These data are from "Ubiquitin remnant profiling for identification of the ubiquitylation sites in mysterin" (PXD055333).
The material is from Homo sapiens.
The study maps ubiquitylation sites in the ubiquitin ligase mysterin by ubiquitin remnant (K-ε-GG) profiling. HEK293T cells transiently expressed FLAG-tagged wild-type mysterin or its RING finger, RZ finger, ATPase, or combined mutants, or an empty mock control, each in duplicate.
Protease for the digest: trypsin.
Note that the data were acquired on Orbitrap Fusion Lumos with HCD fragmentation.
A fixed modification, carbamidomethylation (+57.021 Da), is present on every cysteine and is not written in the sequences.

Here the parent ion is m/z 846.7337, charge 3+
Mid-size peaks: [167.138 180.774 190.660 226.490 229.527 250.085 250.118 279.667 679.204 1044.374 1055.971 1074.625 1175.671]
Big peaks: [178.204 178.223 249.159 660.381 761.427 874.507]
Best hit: YLDGMDSDFTSMTSLLTGSVK(+114.04)R
Match confidence: 60%
Measured neutral mass: 2537.179 Da
Peak annotations: y5 = 660.381, y6 = 761.427, y7 = 874.507, y9 = 1074.625, y10 = 1175.671, a2 = 249.159